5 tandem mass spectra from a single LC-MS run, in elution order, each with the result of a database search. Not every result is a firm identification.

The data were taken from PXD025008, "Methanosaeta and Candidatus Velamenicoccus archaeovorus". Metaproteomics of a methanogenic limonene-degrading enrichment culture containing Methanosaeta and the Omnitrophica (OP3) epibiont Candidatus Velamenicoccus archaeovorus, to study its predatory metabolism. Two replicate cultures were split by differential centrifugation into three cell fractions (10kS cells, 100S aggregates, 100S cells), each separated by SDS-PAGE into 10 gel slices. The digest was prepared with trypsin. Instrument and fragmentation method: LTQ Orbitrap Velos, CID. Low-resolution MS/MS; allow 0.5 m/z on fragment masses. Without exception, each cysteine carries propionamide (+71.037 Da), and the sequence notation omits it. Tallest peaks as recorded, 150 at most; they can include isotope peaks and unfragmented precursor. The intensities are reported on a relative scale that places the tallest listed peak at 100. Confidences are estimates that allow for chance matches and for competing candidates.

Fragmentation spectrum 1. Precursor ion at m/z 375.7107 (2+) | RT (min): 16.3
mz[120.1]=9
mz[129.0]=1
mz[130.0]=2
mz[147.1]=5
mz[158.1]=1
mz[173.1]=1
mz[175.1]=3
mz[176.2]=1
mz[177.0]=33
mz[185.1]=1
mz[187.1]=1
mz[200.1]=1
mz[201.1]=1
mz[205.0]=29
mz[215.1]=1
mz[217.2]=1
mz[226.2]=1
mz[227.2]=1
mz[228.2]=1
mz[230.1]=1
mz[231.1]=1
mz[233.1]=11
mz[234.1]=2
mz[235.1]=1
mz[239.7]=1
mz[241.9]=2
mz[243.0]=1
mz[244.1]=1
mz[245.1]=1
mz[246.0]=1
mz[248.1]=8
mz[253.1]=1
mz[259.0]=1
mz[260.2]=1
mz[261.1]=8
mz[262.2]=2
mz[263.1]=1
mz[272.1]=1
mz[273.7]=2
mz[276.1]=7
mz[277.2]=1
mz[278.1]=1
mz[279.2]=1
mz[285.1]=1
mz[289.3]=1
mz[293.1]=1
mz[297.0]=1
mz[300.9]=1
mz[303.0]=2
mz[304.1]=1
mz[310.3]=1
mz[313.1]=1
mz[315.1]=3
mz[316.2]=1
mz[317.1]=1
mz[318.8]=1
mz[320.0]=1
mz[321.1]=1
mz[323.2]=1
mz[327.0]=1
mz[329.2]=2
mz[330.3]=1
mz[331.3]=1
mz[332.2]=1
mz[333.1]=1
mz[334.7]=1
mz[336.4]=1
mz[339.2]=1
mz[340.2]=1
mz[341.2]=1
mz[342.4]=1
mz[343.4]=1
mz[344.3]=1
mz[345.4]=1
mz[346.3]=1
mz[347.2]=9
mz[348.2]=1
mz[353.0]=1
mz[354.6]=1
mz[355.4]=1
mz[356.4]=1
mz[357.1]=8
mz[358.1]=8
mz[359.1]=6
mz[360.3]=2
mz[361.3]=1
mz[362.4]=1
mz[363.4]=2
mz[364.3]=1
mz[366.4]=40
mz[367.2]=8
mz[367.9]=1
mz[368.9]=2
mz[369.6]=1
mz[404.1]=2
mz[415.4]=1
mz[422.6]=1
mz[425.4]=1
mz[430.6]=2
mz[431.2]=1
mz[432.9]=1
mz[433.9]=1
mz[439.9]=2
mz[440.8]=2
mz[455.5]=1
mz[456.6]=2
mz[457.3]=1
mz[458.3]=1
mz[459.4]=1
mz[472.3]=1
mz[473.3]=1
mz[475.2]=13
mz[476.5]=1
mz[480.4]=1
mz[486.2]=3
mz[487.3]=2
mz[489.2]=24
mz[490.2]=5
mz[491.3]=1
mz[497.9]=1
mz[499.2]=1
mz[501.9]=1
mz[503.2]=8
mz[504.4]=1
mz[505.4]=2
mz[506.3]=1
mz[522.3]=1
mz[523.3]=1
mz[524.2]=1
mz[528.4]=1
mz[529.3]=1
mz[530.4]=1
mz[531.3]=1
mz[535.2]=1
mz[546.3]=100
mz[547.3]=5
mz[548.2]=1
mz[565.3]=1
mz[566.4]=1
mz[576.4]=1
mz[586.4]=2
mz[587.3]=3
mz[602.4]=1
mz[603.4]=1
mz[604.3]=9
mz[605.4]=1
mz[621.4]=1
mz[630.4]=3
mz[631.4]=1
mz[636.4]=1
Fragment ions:
546.3	y5
366.4	precursor-H2O²⁺
177.0	a2
205.0	b2
475.2	y4
120.1	Imm-F
604.3	b6
347.2	y3
248.1	y2 or a3
503.2	b5
276.1	b3
547.3	y5 13C
147.1	y1
486.2	b5-NH3
587.3	b6-NH3
404.1	b4
504.4	b5 13C
605.4	b6 13C
Best hit: GFAQVTK (confidence 99%)
Residues the ladder does not order: G1-F2

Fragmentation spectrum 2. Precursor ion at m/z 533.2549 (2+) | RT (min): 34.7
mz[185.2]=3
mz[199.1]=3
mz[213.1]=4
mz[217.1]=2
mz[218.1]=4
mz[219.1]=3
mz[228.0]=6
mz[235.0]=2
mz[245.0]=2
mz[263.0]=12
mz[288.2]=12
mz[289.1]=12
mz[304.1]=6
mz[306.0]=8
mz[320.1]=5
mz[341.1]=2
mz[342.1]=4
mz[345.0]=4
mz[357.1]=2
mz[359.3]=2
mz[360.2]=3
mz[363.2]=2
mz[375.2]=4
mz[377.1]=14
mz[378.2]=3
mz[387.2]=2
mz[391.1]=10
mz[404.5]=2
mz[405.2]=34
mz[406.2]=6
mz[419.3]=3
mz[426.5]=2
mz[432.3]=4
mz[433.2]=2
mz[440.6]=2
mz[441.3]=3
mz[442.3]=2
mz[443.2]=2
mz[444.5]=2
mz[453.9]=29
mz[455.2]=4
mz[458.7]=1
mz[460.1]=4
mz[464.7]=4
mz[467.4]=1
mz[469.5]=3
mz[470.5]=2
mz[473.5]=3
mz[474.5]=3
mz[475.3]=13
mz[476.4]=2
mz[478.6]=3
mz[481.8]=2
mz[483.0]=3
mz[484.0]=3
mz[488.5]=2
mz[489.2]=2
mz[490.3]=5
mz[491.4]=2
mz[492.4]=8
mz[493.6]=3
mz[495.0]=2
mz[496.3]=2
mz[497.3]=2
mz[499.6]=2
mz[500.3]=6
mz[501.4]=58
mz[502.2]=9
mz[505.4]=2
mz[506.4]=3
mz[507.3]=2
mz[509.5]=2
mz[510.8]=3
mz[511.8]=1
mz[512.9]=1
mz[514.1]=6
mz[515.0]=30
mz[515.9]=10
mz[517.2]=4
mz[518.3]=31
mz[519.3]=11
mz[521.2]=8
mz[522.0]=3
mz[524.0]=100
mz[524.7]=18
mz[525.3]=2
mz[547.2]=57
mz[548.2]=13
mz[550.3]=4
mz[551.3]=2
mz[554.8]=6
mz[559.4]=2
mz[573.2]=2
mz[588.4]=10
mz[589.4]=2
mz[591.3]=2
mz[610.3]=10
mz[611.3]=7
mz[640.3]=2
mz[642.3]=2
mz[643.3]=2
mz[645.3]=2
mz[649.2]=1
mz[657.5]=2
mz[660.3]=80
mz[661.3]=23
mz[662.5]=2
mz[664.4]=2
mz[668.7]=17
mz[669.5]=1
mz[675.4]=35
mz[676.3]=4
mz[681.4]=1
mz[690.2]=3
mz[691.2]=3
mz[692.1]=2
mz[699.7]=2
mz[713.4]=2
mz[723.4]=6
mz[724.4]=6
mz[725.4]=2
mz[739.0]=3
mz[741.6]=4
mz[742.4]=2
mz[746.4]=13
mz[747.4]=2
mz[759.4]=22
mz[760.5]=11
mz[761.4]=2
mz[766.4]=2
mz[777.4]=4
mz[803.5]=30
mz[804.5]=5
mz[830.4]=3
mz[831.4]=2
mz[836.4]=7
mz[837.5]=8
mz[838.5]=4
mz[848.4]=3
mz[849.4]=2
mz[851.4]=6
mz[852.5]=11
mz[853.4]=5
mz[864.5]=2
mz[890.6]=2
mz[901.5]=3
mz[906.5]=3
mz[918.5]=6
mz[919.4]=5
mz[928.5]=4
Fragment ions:
524.0	precursor-H2O²⁺
675.4	y6
803.5	y8
759.4	b7-H2O
475.3	y4
746.4	y7
289.1	y3
263.0	b2
760.5	b7-H2O 13C
391.1	b4
588.4	y5
918.5	y9
320.1	b3
804.5	y8 13C
676.3	y6 13C
218.1	y2
777.4	b7
830.4	b8-H2O
848.4	b8
591.3	b6
573.2	b6-H2O
476.4	y4 13C
589.4	y5 13C
747.4	y7 13C
831.4	b8-H2O 13C
849.4	b8 13C
Best hit: M(ox)DGASLWAAK (confidence 99%)
Residues the ladder does not order: A9-K10

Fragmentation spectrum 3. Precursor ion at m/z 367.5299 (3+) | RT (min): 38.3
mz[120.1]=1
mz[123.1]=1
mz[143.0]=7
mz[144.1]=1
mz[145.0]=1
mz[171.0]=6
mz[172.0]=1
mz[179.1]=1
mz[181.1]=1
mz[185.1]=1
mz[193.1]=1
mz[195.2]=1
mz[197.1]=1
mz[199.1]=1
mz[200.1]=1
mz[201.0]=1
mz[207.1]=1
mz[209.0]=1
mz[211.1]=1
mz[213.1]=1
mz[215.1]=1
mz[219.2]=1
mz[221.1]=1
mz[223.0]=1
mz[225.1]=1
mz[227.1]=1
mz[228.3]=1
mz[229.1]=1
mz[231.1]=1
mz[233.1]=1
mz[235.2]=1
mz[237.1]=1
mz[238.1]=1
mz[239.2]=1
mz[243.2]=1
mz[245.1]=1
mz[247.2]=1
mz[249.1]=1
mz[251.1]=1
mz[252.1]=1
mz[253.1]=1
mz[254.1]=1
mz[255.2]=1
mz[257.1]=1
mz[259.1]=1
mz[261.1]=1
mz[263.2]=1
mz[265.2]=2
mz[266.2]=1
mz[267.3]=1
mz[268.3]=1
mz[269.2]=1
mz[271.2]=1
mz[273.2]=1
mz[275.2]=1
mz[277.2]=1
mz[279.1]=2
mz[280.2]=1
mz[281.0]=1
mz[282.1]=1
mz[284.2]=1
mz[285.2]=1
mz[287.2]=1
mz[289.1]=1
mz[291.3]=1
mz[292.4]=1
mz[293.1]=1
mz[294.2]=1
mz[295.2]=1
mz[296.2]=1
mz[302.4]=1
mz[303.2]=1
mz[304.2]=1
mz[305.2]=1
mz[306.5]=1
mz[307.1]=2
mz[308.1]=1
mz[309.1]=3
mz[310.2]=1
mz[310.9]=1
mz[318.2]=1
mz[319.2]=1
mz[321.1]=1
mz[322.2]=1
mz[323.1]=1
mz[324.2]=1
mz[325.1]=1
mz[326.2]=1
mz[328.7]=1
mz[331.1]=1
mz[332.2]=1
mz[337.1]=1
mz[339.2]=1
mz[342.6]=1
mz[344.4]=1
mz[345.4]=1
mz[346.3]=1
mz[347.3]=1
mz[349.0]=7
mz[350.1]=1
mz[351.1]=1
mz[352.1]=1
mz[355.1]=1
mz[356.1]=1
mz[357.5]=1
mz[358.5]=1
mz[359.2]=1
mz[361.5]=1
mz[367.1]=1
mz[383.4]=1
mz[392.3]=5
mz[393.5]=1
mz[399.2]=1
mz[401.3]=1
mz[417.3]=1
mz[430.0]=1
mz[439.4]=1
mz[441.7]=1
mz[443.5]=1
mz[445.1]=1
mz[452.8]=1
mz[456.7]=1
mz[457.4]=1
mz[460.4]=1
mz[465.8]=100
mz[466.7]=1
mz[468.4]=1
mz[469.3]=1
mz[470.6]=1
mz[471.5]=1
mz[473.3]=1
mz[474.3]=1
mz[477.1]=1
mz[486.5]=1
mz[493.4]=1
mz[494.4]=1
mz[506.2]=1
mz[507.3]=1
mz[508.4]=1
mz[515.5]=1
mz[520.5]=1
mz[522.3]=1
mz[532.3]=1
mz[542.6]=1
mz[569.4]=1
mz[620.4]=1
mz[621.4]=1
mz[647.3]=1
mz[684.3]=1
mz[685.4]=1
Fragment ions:
465.8	y8²⁺
143.0	a2
171.0	b2
392.3	y7²⁺
Best hit: GLFVDGIDHK (confidence 85%) / anything else (confidence 15%)
Residues the ladder does not order: G1-L2, V4-K10

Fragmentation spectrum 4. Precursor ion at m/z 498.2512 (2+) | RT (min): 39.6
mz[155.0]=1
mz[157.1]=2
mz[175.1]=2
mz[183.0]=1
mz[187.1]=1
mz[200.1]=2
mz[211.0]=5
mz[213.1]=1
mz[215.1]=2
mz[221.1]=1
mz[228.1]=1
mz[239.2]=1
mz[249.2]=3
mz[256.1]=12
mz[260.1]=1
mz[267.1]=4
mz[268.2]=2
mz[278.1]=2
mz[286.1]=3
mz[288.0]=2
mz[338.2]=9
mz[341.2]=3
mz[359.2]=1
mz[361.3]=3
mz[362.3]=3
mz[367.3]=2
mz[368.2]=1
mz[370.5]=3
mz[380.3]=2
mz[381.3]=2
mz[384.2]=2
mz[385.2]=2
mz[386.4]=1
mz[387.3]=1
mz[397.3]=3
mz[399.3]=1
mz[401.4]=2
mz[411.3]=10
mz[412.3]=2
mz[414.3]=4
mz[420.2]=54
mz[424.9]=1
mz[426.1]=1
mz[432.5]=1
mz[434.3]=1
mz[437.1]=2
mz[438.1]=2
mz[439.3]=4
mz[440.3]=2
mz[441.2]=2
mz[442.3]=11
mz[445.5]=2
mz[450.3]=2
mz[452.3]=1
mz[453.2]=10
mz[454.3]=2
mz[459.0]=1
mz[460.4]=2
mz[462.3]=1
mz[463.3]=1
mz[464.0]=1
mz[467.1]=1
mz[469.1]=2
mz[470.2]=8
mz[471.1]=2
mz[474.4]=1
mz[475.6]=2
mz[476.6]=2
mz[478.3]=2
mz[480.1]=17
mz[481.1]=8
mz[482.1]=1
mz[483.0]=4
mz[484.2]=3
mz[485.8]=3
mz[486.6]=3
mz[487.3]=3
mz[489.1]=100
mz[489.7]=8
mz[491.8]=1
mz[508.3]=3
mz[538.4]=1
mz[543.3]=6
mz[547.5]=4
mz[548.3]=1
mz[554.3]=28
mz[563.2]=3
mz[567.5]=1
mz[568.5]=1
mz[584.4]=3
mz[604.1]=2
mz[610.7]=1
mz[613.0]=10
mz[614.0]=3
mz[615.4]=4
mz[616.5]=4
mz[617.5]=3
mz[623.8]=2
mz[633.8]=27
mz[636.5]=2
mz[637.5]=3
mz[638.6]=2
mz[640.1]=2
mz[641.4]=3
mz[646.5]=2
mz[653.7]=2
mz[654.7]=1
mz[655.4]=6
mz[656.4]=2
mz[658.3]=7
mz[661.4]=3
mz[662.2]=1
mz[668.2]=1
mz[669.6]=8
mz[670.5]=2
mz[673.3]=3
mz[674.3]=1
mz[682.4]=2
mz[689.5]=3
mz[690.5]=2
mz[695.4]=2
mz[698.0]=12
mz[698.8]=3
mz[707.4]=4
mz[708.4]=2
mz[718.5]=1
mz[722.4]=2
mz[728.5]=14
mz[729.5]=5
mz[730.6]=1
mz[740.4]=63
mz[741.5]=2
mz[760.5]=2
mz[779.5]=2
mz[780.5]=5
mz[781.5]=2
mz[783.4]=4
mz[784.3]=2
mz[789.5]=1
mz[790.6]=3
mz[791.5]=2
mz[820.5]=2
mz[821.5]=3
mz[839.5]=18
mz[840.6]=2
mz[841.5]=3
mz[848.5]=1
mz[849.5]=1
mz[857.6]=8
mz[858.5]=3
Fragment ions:
489.1	precursor-H2O²⁺
740.4	y5
420.2	y6²⁺
554.3	y4
839.5	y6
256.1	b3
442.3	b4
411.3	y6-H2O²⁺
453.2	y3
338.2	y2
658.3	b6
543.3	b5
741.5	y5 13C
840.6	y6 13C
722.4	y5-H2O
454.3	y3 13C
Best hit: GVVWTDYR (confidence 99%)
Residues the ladder does not order: G1-V2, Y7-R8

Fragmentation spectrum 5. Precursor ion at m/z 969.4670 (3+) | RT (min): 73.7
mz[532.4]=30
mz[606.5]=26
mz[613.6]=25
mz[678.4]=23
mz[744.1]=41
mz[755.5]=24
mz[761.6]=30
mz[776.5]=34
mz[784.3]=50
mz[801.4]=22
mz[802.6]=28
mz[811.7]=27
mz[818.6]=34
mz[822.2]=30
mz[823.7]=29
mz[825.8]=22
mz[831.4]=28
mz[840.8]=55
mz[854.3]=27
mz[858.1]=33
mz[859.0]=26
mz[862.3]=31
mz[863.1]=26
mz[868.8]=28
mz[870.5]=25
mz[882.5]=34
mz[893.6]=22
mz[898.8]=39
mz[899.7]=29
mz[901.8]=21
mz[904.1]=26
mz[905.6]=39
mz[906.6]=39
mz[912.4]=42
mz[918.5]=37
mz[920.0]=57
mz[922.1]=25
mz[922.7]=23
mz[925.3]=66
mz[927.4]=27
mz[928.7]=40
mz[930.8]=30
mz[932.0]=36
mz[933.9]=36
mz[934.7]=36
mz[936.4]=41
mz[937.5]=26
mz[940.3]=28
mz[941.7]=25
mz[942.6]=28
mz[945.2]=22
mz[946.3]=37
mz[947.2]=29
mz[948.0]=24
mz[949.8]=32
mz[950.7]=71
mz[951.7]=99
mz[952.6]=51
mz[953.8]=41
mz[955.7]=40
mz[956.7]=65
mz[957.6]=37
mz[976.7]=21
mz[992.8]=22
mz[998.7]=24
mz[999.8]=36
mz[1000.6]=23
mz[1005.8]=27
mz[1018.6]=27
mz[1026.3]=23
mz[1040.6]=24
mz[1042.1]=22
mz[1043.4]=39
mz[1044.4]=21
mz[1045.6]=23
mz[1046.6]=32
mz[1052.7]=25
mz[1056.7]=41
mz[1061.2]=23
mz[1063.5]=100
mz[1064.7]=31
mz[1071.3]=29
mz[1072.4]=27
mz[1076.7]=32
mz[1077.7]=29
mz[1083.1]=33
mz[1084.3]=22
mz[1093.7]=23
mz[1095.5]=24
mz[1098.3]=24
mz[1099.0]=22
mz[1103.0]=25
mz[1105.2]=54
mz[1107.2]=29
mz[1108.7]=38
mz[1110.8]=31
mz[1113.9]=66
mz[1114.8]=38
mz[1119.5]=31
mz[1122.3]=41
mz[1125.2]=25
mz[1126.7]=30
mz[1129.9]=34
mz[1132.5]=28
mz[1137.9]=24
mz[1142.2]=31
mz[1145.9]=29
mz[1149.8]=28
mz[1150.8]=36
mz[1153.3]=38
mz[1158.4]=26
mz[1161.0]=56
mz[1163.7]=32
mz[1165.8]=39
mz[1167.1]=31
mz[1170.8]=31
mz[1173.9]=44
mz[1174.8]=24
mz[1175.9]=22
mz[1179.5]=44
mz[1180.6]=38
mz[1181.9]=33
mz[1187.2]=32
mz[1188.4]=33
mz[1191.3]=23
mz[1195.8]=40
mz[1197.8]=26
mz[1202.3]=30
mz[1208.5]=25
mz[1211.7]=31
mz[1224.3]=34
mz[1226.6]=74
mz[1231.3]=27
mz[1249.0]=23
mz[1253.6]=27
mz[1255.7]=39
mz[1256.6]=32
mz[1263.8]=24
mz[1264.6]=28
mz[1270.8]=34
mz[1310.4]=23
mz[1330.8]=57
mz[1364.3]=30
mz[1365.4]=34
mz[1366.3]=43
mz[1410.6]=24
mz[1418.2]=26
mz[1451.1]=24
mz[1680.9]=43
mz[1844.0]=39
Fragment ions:
1063.5	y9
1226.6	y10 or b12
840.8	y14²⁺ or b16²⁺
784.3	b15²⁺
1680.9	y14 or b16
1255.7	y22²⁺
1844.0	b17
905.6	y15²⁺
1137.9	b21²⁺
1045.6	y9-H2O
1191.3	y21²⁺
922.7	b17²⁺
801.4	y7-H2O
Best hit: LEPGESASLNVEVELLYPM(ox)DAGWSQR (confidence 60%) / anything else (confidence 40%)